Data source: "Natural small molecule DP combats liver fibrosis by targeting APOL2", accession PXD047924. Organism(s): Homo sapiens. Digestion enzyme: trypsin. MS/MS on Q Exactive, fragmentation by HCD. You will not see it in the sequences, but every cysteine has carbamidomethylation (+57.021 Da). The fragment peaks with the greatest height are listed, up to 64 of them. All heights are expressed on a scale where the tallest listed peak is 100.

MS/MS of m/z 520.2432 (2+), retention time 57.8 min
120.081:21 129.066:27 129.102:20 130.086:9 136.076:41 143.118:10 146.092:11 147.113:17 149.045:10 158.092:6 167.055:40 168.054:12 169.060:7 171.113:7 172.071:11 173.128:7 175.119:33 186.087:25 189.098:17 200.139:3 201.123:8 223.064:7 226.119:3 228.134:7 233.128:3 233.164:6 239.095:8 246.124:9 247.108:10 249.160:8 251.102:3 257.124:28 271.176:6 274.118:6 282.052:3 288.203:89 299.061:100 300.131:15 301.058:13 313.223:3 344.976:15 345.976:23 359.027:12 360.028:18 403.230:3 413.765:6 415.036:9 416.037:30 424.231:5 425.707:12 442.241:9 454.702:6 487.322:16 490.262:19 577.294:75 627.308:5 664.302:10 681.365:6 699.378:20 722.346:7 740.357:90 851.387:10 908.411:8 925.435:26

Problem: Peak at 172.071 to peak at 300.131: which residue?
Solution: Delta = 128.060; match: glutamine (Q) (residue mass 128.059).

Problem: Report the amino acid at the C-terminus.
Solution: That is arginine (R).

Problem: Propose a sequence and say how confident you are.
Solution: [Carbamyl]-AGQYSSDLR
Probability: 0.85
Alternative assignments: none close

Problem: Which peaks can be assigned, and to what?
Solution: 136.08 imm(Y); 158.09 y1-NH3; 172.07 b2; 175.12 y1; 186.09 int GQ; 251.10 int YS; 271.18 y2-NH3; 288.20 y2; 300.13 b3; 403.23 y3; 425.71 y7-H2O(2+); 490.26 y4; 577.29 y5; 722.35 y6-H2O; 740.36 y6; 851.39 y7-NH3; 908.41 y8-NH3; 925.44 y8

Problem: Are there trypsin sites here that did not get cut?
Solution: None were missed.

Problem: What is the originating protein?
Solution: Complement C3 (C3, Q2UVX4, Bos taurus), residues 681 to 689.